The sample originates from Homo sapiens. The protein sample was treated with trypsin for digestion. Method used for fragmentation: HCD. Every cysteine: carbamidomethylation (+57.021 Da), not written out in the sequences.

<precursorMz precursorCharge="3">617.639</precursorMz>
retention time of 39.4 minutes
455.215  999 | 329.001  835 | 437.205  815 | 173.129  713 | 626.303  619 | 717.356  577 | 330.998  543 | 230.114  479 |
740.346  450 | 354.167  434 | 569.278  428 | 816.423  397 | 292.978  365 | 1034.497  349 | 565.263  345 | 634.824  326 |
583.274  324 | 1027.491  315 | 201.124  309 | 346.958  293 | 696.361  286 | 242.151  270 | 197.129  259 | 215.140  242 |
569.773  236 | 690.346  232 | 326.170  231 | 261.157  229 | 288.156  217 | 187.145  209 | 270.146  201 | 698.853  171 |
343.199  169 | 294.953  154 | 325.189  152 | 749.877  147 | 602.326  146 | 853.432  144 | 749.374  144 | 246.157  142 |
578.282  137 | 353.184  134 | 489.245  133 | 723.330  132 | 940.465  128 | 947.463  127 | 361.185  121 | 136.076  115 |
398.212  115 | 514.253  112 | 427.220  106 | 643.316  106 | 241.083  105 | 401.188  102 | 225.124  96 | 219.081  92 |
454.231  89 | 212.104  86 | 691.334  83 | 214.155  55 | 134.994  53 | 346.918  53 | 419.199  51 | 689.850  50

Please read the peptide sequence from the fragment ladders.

Neutral mass 1849.895 Da (precursor m/z 617.639, 3+).

Reading the y ions from the C-terminus, with water plus a proton (19.018) as the start:
y? 261.157: +242.139 = a gap that may be E + L/I, or K + N (this step gives no order)
y? 398.212: +137.055 = H
y? 569.278: +171.066 = a gap that may be G + N (this step gives no order)
y? 626.303: +57.025 = G
y? 740.346: +114.043 = N
y? 853.432: +113.086 = L/I
y? 940.465: +87.033 = S
y? 1027.491: +87.026 = S
What is left from the last y ion to MH+: 823.41 = a stretch of undetermined residues

b-ion ladder, read starting at the N-terminus, from a single proton (1.007):
b? 241.083: +240.076 = a stretch of undetermined residues
b? 354.167: +113.084 = L/I
b? 455.215: +101.048 = T
b? 583.274: +128.059 = Q
b? 696.361: +113.087 = L/I

b 696.361 plus y 1027.491 differs from the neutral mass plus two protons by 128.06 = Q

These singly charged ions give only part of the sequence: <240.076>LTQLQSSLNG<171.066>H<242.139>. I and L are not distinguished.

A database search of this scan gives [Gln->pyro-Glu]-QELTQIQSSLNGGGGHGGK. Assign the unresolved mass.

Gap 240.076 -> [Gln->pyro-Glu]-QE (240.075)
Gap 171.066 -> GGG (171.064)
Gap 242.139 -> GGK (242.138)
The peptide's calculated mass is 1849.892 Da.

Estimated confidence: 99%
Identified fragments:
455.215	b4+
437.205	b4-H2O+
173.129	int SL-CO
626.303	y8+
230.114	int TQ
740.346	y9+
354.167	b3+
569.278	y7+
565.263	b5-H2O+
634.824	y14++
583.274	b5+
1027.491	y12+
201.124	int SL
696.361	b6+
242.151	int QI
197.129	int LT-H2O
215.140	int LT
569.773	y13-NH3++
690.346	y15-NH3++
326.170	a3+
261.157	y3+
288.156	int SSL
187.145	int LT-CO
270.146	int SSL-H2O
698.853	y15++
343.199	int LTQ
325.189	int LTQ-H2O
749.877	y16++ isotope
853.432	y10+
749.374	y16++
578.282	y13++
940.465	y11+
398.212	y4+
514.253	y12++
427.220	y10++
241.083	b2+
212.104	int TQ-H2O
214.155	int QI-CO
689.850	y15-H2O++